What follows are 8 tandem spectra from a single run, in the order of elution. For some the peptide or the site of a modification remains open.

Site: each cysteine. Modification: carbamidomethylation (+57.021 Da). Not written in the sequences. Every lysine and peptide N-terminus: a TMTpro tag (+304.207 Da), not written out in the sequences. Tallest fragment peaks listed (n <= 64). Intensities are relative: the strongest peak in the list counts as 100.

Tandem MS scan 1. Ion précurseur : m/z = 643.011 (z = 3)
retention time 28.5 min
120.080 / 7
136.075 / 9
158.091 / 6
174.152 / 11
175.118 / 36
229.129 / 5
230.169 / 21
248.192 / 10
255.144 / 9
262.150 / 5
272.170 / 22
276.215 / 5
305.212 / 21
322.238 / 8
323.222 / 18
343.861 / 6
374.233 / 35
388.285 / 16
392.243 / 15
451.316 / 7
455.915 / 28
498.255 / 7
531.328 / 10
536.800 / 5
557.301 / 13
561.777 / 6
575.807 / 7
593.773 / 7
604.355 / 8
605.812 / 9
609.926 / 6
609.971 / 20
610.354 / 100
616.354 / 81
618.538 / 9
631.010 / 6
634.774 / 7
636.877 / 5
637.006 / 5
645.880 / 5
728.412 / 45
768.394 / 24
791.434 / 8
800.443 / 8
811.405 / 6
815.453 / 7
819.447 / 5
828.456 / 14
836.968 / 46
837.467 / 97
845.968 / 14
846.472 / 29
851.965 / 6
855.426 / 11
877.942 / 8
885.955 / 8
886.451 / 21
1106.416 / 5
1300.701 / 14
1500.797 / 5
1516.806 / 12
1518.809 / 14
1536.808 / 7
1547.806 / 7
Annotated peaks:
ion	m/z
y1	175.118
y2	272.170
y5	557.301
y7	768.394
y8	855.426
y11²⁺	728.412
b4²⁺	536.800
y1-NH3	158.091
y2-NH3	255.144
b5-H3PO4²⁺	531.328
b7-H3PO4²⁺	636.877
b9-H2O	1536.808
prec-H3PO4³⁺	610.354
prec-H2O³⁺	637.006
whole tag	305.212
Matches:
* S(ph)PAKSPNPSTPR, secure
Mods: phosphorylation on S1
Calculated monoisotopic mass: 1926.0221 Da
Cleavages seen: 6 of 11
Protein match: Ribosomal L1 domain-containing protein 1 (RSL1D1, O76021)
Location: 392-403
Stretches of unproven order: P2-K4, P6-N7, P8-T10

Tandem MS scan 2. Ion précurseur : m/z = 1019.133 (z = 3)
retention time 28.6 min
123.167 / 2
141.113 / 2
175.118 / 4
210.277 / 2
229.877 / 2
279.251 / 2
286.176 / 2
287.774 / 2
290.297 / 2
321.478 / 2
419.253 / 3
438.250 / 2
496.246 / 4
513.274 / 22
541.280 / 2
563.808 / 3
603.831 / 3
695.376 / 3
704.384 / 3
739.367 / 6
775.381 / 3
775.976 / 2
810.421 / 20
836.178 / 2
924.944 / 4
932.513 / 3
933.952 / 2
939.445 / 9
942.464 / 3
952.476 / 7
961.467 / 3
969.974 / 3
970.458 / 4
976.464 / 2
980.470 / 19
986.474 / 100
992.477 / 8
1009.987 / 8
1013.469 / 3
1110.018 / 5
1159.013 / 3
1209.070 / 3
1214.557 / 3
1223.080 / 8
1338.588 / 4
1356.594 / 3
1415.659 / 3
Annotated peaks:
ion	m/z
y1	175.118
y5	513.274
y7	739.367
y9	939.445
b4²⁺	438.250
b5	932.513
b7²⁺	563.808
b10²⁺	704.384
b12²⁺	810.421
b19²⁺	1159.013
y5-NH3	496.246
y14-H3PO4	1338.588
b8-NH3²⁺	603.831
b10-H2O²⁺	695.376
b16-H3PO4²⁺	952.476
b17-H3PO4²⁺	1009.987
b19-H3PO4²⁺	1110.018
b21-H3PO4²⁺	1223.080
prec-H3PO4³⁺	986.474
Matches:
* RREEGPPPPSPDGASS(ph)DAEPEPPSGR, uncertain
* RREEGPPPPSPDGAS(ph)SDAEPEPPSGR, uncertain
* RREEGPPPPS(ph)PDGASSDAEPEPPSGR, outside chance
Localization is not certain.
Protein match: Structural maintenance of chromosomes protein 4 (SMC4, Q9NTJ3)
Location: 13-38

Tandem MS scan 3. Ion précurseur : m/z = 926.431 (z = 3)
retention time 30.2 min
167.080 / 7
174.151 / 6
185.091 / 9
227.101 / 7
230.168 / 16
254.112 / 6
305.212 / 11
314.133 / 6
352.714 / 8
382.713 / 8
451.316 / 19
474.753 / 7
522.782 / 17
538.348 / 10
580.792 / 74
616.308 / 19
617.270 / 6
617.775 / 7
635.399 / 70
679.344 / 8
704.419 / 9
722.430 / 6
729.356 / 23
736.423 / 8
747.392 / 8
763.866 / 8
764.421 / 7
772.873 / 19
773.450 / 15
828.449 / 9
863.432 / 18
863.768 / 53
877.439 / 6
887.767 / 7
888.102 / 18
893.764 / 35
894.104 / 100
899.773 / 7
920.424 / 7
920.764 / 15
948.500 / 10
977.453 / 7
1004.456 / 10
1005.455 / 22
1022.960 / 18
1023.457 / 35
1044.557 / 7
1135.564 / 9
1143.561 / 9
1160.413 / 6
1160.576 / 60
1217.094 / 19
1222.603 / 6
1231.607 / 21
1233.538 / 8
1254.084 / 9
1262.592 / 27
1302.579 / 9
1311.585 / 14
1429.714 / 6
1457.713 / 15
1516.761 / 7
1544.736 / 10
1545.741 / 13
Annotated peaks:
ion	m/z
y1	451.316
y2	538.348
y3	635.399
y8	1233.538
y8²⁺	617.270
b4	764.421
b4²⁺	382.713
b6	948.500
b6²⁺	474.753
b8	1160.576
b8²⁺	580.792
b9	1231.607
b9²⁺	616.308
b11	1457.713
b11²⁺	729.356
b12	1544.736
b12²⁺	772.873
y4-H3PO4	704.419
y4-H3PO4²⁺	352.714
y8-H3PO4	1135.564
y9-H3PO4	1222.603
b4-NH3	747.392
b8-NH3	1143.561
b12-H2O²⁺	763.866
b17-H3PO4²⁺	1022.960
a4	736.423
a11	1429.714
prec-H3PO4³⁺	893.764
prec-H2O³⁺	920.424
prec-NH3³⁺	920.764
int. PS-H2O	167.080
int. PS	185.091
int. EP	227.101
int. SEP	314.133
whole tag	305.212
y8²⁺ 13C	617.775
prec-H3PO4³⁺ 13C	894.104
b17-H3PO4²⁺ 13C	1023.457
b12 13C	1545.741
Matches:
* SRSEPSPDAPESPSSCS(ph)PSK, uncertain
* SRSEPSPDAPESPSS(ph)CSPSK, outside chance
* SRSEPSPDAPESPS(ph)SCSPSK, outside chance
Localization is not certain.
Protein match: NHS-like protein 1 (NHSL1, Q5SYE7)
Location: 1456-1475

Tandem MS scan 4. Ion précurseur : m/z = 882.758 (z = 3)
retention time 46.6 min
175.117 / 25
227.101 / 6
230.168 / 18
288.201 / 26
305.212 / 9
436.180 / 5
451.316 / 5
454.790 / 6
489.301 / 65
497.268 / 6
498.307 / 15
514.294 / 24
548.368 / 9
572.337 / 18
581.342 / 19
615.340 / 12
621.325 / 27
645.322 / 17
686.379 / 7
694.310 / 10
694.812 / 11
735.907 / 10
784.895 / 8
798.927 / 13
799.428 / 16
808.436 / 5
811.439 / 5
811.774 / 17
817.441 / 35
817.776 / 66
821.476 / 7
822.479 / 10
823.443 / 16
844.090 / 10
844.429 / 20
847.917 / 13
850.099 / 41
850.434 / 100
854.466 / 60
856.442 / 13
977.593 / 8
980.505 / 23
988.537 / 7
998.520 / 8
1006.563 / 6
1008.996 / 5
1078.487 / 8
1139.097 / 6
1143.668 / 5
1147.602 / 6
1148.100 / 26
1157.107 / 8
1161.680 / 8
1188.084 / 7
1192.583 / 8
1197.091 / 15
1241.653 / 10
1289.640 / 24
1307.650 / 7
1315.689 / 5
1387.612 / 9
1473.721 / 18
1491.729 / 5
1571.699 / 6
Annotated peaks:
ion	m/z
y1	175.117
y2	288.201
y4	514.294
y5	615.340
y6	686.379
y8	854.466
y10	1078.487
y13	1387.612
y13²⁺	694.310
y15	1571.699
b3²⁺	454.790
b9²⁺	784.895
y4-NH3	497.268
y10-H3PO4	980.505
y12-H3PO4	1192.583
y13-H3PO4	1289.640
y13-H3PO4²⁺	645.322
y15-H3PO4	1473.721
b4-H3PO4	977.593
b4-H3PO4²⁺	489.301
b6-H3PO4	1161.680
b6-H2O	1241.653
b6-H3PO4²⁺	581.342
b6-H2O²⁺	621.325
b9-H3PO4²⁺	735.907
b11-H3PO4²⁺	847.917
prec-H3PO4³⁺	850.099
int. PE	227.101
whole tag	305.212
y13²⁺ 13C	694.812
prec-H3PO4³⁺ 13C	850.434
Matches:
* GNKS(ph)PSPPDGS(ph)PAATPEIR, secure
Mods: phosphorylation on S4 and phosphorylation on S11
Calculated monoisotopic mass: 2645.2749 Da
Cleavages seen: 10 of 18
Protein match: Myc box-dependent-interacting protein 1 (BIN1, O00499)
Location: 293-311
Stretches of unproven order: G1-K3, P5-S6, P7-D9, G10-S11, P12-A13, P16-E17

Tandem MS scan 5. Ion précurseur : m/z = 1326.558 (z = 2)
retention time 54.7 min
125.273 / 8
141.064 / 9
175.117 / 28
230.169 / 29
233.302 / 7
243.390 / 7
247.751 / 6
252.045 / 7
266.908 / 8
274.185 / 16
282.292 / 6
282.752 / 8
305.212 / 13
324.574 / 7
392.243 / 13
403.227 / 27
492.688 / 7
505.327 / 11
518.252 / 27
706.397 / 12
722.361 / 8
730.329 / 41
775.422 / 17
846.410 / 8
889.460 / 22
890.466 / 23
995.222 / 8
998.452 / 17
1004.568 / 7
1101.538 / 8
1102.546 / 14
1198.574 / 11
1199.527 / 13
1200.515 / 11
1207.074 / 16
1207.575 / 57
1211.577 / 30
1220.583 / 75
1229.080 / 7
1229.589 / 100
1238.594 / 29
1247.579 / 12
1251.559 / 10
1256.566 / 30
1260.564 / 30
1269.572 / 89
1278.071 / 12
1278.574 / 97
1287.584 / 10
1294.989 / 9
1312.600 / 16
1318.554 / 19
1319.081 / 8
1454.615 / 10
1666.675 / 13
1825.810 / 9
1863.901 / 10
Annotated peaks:
ion	m/z
y1	175.117
y2	274.185
y3	403.227
y4	518.252
y6	730.329
b1	392.243
b2	505.327
b4	706.397
b8	1199.527
b9	1312.600
b5-H3PO4	775.422
b6-H3PO4	889.460
b8-H3PO4	1101.538
whole tag	305.212
b6-H3PO4 13C	890.466
Matches:
* SLSNS(ph)NPDISGTPTS(ph)PDDEVR, favoured
* SLSNS(ph)NPDISGT(ph)PTSPDDEVR, outside chance
* SLSNS(ph)NPDIS(ph)GTPTSPDDEVR, outside chance
Localization is not certain.

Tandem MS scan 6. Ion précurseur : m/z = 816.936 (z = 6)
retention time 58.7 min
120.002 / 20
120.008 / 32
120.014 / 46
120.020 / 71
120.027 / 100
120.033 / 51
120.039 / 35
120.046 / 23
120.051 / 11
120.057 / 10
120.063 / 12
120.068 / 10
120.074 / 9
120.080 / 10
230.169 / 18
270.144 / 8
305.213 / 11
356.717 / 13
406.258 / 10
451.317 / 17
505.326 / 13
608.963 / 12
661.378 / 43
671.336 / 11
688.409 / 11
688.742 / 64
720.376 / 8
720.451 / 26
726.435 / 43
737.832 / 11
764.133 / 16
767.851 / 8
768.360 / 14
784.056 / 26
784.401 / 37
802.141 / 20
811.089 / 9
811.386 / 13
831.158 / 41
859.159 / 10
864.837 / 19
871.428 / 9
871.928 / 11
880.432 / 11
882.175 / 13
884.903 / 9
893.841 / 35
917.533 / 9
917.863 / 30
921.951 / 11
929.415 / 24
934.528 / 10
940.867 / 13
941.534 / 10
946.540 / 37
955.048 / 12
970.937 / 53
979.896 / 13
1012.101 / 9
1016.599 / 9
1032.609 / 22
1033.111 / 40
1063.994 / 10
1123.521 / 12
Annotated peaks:
ion	m/z
y1	451.317
y4	720.451
y8	1016.599
y14²⁺	1032.609
y14³⁺	688.742
y15³⁺	726.435
y16³⁺	764.133
y17³⁺	802.141
y18³⁺	831.158
y19³⁺	864.837
y20³⁺	893.841
b1	406.258
b2	505.326
b10²⁺	737.832
b15²⁺	929.415
b4-H3PO4	661.378
b8-H3PO4	1123.521
b14-H2O²⁺	884.903
b15-H3PO4²⁺	880.432
b16-H2O²⁺	970.937
int. PAT	270.144
whole tag	305.213
y14²⁺ 13C	1033.111
Matches:
* TVSS(ph)PPTS(ph)PRPGSAATASTSTSNIIPPRHQKPAGAPATK, uncertain
* TVS(ph)SPPTS(ph)PRPGSAATASTSTSNIIPPRHQKPAGAPATK, outside chance
* TVSS(ph)PPT(ph)SPRPGSAATASTSTSNIIPPRHQKPAGAPATK, outside chance
Localization is not certain.
Protein match: Signal recognition particle subunit SRP72 (SRP72, E1BB38)
Location: 618-656

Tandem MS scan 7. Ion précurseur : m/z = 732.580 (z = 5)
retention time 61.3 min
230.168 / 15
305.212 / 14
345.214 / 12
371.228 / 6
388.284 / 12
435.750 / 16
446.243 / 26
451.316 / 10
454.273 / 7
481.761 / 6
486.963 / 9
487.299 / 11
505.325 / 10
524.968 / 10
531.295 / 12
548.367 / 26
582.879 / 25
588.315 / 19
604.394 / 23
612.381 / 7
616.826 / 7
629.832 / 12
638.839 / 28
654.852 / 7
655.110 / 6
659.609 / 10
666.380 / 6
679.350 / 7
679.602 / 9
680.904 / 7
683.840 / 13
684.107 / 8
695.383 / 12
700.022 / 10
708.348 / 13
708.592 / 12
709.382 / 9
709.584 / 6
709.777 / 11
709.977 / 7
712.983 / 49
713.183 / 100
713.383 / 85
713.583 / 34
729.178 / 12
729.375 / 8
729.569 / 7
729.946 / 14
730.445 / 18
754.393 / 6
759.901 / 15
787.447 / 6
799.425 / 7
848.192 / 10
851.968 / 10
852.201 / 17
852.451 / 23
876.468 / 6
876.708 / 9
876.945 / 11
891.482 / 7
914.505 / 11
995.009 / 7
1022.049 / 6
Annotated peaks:
ion	m/z
y1	451.316
y2	548.367
y5²⁺	612.381
y6²⁺	680.904
y6³⁺	454.273
y8³⁺	524.968
b3²⁺	345.214
b5	891.482
b5²⁺	446.243
b6²⁺	481.761
b7²⁺	531.295
b8²⁺	588.315
b9²⁺	638.839
b10²⁺	695.383
b11²⁺	759.901
y11-H3PO4²⁺	914.505
y13-H3PO4²⁺	1022.049
b9-H2O²⁺	629.832
b16-H3PO4²⁺	995.009
prec-H3PO4⁵⁺	712.983
prec-NH3⁵⁺	729.178
whole tag	305.212
prec-H3PO4⁵⁺ 13C	713.183
prec-H3PO4⁵⁺ 13C2	713.383
prec-H3PO4⁵⁺ 13C3	713.583
prec-NH3⁵⁺ 13C	729.375
prec-NH3⁵⁺ 13C2	729.569
Matches:
* RLDSDAVNTIESQSVS(ph)PDHNKEPK, favoured
* RLDSDAVNTIESQS(ph)VSPDHNKEPK, outside chance
Localization is not certain.
Protein match: tRNA dimethylallyltransferase (TRIT1, Q9H3H1)
Location: 428-451

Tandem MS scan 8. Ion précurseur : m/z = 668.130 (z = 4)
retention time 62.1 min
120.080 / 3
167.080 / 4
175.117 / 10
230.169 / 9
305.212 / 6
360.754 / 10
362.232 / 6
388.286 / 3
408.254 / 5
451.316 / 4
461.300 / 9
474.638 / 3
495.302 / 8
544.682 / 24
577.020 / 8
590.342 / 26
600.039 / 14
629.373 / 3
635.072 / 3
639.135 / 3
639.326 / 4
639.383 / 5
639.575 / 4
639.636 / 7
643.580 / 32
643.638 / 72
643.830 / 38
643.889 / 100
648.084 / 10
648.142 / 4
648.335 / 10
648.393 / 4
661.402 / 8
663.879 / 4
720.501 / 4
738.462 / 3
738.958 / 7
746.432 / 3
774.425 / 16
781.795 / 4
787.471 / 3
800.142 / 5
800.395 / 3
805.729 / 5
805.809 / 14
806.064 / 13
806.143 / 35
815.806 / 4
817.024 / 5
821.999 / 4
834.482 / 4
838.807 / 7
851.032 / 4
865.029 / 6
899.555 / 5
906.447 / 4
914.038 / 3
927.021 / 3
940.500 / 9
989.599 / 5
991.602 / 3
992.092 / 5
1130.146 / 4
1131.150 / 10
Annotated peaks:
ion	m/z
y1	175.117
y3	720.501
y3²⁺	360.754
y6	989.599
y6²⁺	495.302
y7³⁺	474.638
y9³⁺	544.682
b1	362.232
b2	461.300
b3	590.342
b5	774.425
y10-H3PO4²⁺	851.032
y11-H3PO4²⁺	899.555
y13-H3PO4²⁺	991.602
b7-H3PO4	940.500
a5	746.432
prec-H3PO4⁴⁺	643.638
prec-NH3⁴⁺	663.879
whole tag	305.212
prec-H3PO4⁴⁺ 13C	643.889
Matches:
* GVEPSPS(ph)PIKPGDIKR, secure
Mods: phosphorylation on S7
Calculated monoisotopic mass: 2668.5135 Da
Cleavages seen: 9 of 15
Protein match: Ubiquitin recognition factor in ER-associated degradation protein 1 (UFD1, Q92890)
Location: 241-256
Stretches of unproven order: P4-S5, P6-S7, P8-I9, P11-D13, I14-K15

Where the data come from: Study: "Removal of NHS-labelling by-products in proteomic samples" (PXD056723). Species in the dataset: Homo sapiens and Bos taurus. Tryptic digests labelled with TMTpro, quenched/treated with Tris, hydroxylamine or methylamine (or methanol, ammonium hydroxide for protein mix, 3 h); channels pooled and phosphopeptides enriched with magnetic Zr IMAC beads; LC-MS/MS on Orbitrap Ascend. Recorded for this sample: strain: Expi293; material: cell line tryptic peptides; treatment: pooled quench conditions; extract: phosphopeptide enriched (Zr IMAC); pooled channels: Tris, hydroxylamine, methylamine quench. Proteolysis was carried out with trypsin. Measured on Orbitrap Ascend (HCD).